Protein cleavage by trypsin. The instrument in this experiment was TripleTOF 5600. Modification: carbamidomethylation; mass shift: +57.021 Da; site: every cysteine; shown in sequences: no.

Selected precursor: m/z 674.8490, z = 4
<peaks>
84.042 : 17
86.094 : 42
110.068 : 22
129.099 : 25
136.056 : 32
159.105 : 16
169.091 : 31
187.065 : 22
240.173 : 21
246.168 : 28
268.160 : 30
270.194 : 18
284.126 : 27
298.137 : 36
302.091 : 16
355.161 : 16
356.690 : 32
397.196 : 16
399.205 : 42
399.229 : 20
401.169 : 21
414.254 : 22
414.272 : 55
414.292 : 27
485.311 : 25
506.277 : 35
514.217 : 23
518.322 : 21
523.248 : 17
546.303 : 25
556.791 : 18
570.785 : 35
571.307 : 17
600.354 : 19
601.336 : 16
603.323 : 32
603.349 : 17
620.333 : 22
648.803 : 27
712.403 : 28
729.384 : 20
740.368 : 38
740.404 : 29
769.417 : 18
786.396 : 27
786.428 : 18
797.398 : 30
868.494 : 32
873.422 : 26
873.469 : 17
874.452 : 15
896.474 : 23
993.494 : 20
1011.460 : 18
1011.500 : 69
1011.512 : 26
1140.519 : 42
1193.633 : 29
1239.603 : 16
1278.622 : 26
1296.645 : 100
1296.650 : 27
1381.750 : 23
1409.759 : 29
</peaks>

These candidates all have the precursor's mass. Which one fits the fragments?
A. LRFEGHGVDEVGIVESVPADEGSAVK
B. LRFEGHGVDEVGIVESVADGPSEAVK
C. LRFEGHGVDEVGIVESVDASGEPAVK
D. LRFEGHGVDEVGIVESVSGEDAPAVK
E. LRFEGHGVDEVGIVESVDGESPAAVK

D
The matched b and y ions number 12 for A, 12 for B, 13 for C, 15 for D and 13 for E.

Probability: 0.99
Peak annotations: 414.27 [y4]; 485.31 [y5]; 729.38 [y7]; 786.40 [y8]; 873.42 [y9]; 270.19 [b2]; 546.30 [b4]; 603.32 [b5]; 797.40 [b7]; 399.21 [b7^2+]; 896.47 [b8]; 1011.50 [b9]; 570.79 [b10^2+]; 1239.60 [b11]; 1296.65 [b12]; 993.49 [b9-18]; 1278.62 [b12-18]; 284.13 [internal DAP]; 355.16 [internal DAPA]; 401.17 [internal GVDE]; 86.09 [imm L/I]